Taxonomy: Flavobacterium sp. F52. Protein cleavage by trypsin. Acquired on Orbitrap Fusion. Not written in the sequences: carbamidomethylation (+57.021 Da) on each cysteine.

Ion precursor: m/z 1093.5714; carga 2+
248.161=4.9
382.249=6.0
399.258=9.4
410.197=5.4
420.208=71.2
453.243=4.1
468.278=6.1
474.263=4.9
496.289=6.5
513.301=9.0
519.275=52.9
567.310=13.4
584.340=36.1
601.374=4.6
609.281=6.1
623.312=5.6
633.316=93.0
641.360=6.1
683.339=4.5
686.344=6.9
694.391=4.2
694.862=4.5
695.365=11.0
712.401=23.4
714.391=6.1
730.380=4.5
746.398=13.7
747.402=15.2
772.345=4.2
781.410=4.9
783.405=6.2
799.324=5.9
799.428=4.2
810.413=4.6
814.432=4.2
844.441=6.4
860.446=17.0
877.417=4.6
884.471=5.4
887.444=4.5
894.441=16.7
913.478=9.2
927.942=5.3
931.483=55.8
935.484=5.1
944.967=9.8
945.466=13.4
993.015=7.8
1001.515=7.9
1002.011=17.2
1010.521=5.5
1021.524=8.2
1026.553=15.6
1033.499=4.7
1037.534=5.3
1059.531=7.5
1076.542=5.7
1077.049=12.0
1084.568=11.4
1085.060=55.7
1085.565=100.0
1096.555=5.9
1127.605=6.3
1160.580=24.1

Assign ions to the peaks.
{"248.161": "y(2)", "399.258": "b(4)", "420.208": "y(4)", "513.301": "b(5)", "519.275": "y(5)", "567.310": "b(6)-NH3", "584.340": "b(6)", "633.316": "y(6)", "694.391": "b(7)-H2O", "695.365": "b(7)-NH3", "712.401": "b(7)", "746.398": "y(7)", "781.410": "b(8)-H2O", "799.428": "b(8)", "860.446": "y(8)", "894.441": "y(17)^2", "913.478": "b(9)", "931.483": "y(9)", "944.967": "y(18)^2", "945.466": "y(18)^2 isotope", "993.015": "y(19)-NH3^2", "1001.515": "y(19)^2", "1002.011": "y(19)^2 isotope", "1026.553": "b(10)", "1059.531": "y(10)", "1084.568": "prec-H2O^2", "1085.060": "prec-NH3^2", "1085.565": "prec-NH3^2 isotope", "1127.605": "b(11)", "1160.580": "y(11)"}

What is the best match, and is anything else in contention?
LALTNAQSNLTQANINVGDTK
Probability: 0.99
Other possibilities: -

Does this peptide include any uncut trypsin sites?
No, none.

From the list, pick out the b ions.
b4, b5, b6, b7, b8, b9, b10 and b11.

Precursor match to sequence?
Expected m/z 1093.5742; deviation -2.6 ppm.

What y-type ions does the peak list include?
y2, y4, y5, y6, y7, y8, y9, y10, y11, y17, y18 and y19.